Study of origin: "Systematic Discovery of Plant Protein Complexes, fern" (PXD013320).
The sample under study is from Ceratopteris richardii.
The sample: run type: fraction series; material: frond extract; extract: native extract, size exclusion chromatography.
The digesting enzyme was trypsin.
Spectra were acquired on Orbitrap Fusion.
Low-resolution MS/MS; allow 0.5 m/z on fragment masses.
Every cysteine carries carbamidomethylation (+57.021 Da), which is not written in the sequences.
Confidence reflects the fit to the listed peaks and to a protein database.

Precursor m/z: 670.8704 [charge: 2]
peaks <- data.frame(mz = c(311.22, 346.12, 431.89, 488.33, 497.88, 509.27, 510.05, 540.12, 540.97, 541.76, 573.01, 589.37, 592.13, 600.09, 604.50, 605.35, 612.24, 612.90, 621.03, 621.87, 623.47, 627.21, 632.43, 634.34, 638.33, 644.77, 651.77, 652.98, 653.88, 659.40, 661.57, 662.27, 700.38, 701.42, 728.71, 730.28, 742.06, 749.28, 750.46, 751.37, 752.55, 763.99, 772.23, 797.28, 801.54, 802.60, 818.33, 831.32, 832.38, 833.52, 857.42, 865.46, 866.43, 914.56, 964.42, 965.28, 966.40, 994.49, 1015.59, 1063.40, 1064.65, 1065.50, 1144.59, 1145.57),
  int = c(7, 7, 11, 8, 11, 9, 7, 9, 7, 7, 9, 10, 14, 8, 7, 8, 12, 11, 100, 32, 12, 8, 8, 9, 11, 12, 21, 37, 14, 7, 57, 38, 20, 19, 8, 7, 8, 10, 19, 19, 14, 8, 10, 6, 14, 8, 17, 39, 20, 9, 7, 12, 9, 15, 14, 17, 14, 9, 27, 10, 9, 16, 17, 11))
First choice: VPETLTPDVLEK
ID confidence: 99%
Modifications: none; Molecular formula: C60H101N13O21; Precursor mass error: +2.0 ppm; Matched intensity: 21%; Taxon: Ceratopteris richardii
Fragment matches: 488.33: y4, 573.01: y10^2+, 661.57: prec-H2O^2+, 700.38: y6, 801.54: y7, 802.60: y7 isotope, 914.56: y8, 1015.59: y9, 1065.50: b10, 1144.59: y10, 1145.57: y10 isotope